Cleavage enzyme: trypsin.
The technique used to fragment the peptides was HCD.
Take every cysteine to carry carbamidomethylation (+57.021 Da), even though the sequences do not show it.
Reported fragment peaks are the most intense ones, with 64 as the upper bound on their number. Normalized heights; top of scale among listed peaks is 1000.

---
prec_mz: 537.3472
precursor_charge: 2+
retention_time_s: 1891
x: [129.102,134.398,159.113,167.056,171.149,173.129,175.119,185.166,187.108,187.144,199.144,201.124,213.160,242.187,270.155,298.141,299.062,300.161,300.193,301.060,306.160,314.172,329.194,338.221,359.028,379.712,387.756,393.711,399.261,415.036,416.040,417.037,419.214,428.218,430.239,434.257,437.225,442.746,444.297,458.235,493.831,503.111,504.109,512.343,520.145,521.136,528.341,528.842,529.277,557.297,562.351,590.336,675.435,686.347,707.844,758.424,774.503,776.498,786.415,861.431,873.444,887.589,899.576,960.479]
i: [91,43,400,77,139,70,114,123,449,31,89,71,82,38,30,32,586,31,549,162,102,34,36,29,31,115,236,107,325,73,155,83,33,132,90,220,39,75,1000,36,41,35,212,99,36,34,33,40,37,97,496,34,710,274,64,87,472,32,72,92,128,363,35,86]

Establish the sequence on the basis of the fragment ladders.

Precursor record: m/z 537.3472 | charge 2+ | neutral mass 1072.680 Da.

Reading the y ions from the C-terminus, with water plus a proton (19.018) as the start:
y1 175.119: +156.101 = R
y2 306.160: +131.041 = M
y3 434.257: +128.097 = K
y4 562.351: +128.094 = K
y5 675.435: +113.084 = L/I
y6 774.503: +99.068 = V
y7 887.589: +113.086 = L/I
What remains between the final y ion and the whole peptide (MH+)? 186.10 = a gap (could be W, or S + V, in either order)

b ladder as read from the N-terminus, with a proton (1.007) as the base:
b2 187.108: +186.101 = a gap (could be S + V, in either order)
b3 300.193: +113.085 = L/I
b4 399.261: +99.068 = V
b5 512.343: +113.082 = L/I
b 899.576: +387.233 = a gap of unknown composition
Remaining mass between the last b ion and MH+ - H2O: 156.10 = R

So far the sequence reads [gap 186.101]LVLKKMR, with masses in place of the unread parts. L stands for leucine or isoleucine, which have the same mass.

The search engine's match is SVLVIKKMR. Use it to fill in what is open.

186.101: SV, 186.100 by calculation
Whole peptide: calculated 1072.679 Da, measured 1072.680.

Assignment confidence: very high
Fragment annotation: a2 = 159.11; y1 = 175.12; VL-CO internal = 185.17; b2 = 187.11; VL internal = 213.16; IK internal = 242.19; b3 = 300.19; y2 = 306.16; y5++ = 338.22; y6++ = 387.76; b4 = 399.26; y3 = 434.26; y7++ = 444.30; y8++ = 493.83; b5 = 512.34; p-H2O++ = 528.34; p-H2O++ 13C = 528.84; y4 = 562.35; y5 = 675.44; y6 = 774.50; y7 = 887.59; b8 = 899.58